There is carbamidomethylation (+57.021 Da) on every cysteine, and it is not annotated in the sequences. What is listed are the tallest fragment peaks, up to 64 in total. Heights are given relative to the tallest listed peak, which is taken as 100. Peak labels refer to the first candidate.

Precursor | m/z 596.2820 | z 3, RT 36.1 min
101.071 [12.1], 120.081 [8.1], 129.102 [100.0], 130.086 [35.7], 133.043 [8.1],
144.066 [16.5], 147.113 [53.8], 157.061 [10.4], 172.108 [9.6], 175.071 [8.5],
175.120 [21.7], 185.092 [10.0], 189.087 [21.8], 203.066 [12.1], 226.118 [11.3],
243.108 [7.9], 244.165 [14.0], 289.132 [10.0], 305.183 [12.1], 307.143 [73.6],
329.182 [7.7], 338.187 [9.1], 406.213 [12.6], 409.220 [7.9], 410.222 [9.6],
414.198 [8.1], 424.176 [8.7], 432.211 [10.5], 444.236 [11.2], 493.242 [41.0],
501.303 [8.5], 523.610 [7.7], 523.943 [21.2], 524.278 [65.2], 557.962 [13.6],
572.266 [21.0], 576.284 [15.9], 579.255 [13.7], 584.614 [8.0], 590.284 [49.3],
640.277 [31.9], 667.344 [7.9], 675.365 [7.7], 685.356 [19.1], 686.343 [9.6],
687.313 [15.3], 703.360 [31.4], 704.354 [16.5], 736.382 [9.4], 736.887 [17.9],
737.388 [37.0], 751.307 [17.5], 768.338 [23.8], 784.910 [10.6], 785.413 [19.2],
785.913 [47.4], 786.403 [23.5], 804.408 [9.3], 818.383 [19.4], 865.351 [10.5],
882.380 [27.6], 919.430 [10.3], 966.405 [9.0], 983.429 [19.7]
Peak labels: [(147.113, "y1"), (307.143, "y2"), (406.213, "y3"), (493.242, "y4"), (640.277, "y5"), (768.338, "y6"), (882.380, "y7"), (983.429, "y8"), (203.066, "b2"), (432.211, "b4"), (590.284, "b6"), (703.360, "b7"), (804.408, "b8"), (129.102, "y1-H2O"), (130.086, "y1-NH3"), (289.132, "y2-H2O"), (576.284, "y5-CH4SO"), (751.307, "y6-NH3"), (818.383, "y7-CH4SO"), (865.351, "y7-NH3"), (919.430, "y8-CH4SO"), (966.405, "y8-NH3"), (414.198, "b4-H2O"), (572.266, "b6-H2O"), (685.356, "b7-H2O"), (686.343, "b7-NH3"), (786.403, "b8-H2O"), (175.071, "a2"), (675.365, "a7"), (243.108, "int NQ"), (101.071, "Q immonium"), (133.043, "C(cam) immonium")]
ID: SDKTGTLTTNQM[Oxidation]SVCK
Chance of being right: 99%
Could also be: nothing close
Chemical formula: C70H123N21O29S2 | Monoisotopic mass: 1785.8237 Da | Protein match: Sarcoplasmic/endoplasmic reticulum calcium ATPase 1 (Atp2a1, Q8R429) | Position in protein: 350-365 | Measured neutral mass: 1785.824 Da | Specificity: one end was not made by the enzyme

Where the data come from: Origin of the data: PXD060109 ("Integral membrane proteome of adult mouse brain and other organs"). This one is from Mus musculus. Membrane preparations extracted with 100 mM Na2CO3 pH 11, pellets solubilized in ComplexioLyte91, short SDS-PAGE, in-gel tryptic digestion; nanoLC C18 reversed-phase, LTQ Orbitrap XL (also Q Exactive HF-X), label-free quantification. Sample conditions: genotype: wild type; material: skeletal muscle; extract: integral membrane fraction (carbonate-extracted); time: adult. Proteins were digested with trypsin.